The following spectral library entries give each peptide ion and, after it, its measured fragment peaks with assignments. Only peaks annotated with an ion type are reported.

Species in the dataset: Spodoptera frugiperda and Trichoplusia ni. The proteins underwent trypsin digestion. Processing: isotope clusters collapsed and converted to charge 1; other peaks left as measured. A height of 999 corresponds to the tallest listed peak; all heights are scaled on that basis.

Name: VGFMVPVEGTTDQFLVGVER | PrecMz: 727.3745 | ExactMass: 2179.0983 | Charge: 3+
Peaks
120.081 ... 429 (imm. F)
157.097 ... 32 (b2)
169.134 ... 251 (internal-VP-28)
175.120 ... 170 (y1)
197.128 ... 183 (internal-VP)
244.095 ... 78 (internal-DQ)
256.167 ... 35 (internal-VGV)
279.116 ... 27 (internal-FM)
304.166 ... 525 (b3)
326.170 ... 148 (internal-PVE)
336.137 ... 218 (internal-GFM)
383.197 ... 30 (internal-PVEG)
403.231 ... 137 (y3)
407.212 ... 154 (a4)
435.206 ... 458 (b4)
460.252 ... 999 (y4)
484.245 ... 30 (internal-PVEGT)
506.277 ... 130 (a5)
534.280 ... 152 (b5)
559.321 ... 913 (y5)
672.404 ... 636 (y6)
717.347 ... 107 (y13-17^2)
819.473 ... 560 (y7)
930.506 ... 164 (y8-17)
947.531 ... 323 (y8)
1045.538 ... 41 (y9-17)
1062.561 ... 363 (y9)
1145.588 ... 75 (y10-18)
1163.617 ... 146 (y10)
1264.662 ... 28 (y11)
1321.672 ... 255 (y12)
1432.720 ... 114 (y13-18)
1450.717 ... 336 (y13)
1549.800 ... 43 (y14)
1646.847 ... 118 (y15)
Certainty: near certain, 99%